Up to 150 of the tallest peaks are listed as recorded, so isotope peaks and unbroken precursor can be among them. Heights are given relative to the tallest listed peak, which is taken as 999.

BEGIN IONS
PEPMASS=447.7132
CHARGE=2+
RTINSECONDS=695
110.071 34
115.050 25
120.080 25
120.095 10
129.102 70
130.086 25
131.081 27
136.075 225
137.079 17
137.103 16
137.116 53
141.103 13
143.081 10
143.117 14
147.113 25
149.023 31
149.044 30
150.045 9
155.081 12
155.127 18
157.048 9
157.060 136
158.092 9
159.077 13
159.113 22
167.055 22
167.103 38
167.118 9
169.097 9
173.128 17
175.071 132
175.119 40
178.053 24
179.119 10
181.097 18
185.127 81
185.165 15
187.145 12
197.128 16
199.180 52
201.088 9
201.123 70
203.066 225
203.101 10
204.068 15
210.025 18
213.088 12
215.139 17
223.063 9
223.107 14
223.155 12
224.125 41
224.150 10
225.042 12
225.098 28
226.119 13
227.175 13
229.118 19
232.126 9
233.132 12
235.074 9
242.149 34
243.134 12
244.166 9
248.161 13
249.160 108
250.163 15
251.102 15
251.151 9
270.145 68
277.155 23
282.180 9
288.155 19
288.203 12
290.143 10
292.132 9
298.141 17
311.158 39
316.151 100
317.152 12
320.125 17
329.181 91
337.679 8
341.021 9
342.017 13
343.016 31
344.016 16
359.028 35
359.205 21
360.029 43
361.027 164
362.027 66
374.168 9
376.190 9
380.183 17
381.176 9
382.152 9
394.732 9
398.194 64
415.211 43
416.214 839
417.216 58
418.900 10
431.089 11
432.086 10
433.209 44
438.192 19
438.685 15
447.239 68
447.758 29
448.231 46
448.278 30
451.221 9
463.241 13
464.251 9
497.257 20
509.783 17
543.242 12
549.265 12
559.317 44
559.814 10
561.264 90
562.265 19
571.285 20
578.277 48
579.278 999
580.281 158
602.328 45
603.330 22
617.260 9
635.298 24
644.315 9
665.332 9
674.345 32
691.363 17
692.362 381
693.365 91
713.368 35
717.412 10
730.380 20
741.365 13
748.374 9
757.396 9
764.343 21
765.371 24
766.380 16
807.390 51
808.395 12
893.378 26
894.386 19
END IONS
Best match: SDLYSSGR(+10.01) 99%
Modified residues: a heavy SILAC label on R8 | Intensity explained: 59%
Annotated peaks: 185.127 is y1; 242.149 is y2; 329.181 is y3; 416.214 is y4; 579.278 is y5; 290.143 is y5(2+); 692.362 is y6; 807.390 is y7; 203.066 is b2; 316.151 is b3; 167.118 is y1-H2O; 561.264 is y5-H2O; 674.345 is y6-H2O; 337.679 is y6-H2O(2+); 298.141 is b3-H2O; 175.071 is a2; 288.155 is a3; 201.123 is int(DL-CO); 223.107 is int(YS-CO); 229.118 is int(DL); 249.160 is int(LY-CO); 251.102 is int(YS); 277.155 is int(LY); 451.221 is int(LYSS); 136.075 is imm Y; 137.079 is imm Y iso1; 204.068 is b2 iso1; 250.163 is int(LY-CO) iso1; 317.152 is b3 iso1; 417.216 is y4 iso1; 562.265 is y5-H2O iso1; 580.281 is y5 iso1; 693.365 is y6 iso1; 808.395 is y7 iso1

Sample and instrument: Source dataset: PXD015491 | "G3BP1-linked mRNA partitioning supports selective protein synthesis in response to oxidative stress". The sample analysed here came from Homo sapiens. Proteins were cut into peptides with trypsin. The instrument in this experiment was Orbitrap Fusion Lumos; ions were fragmented by HCD.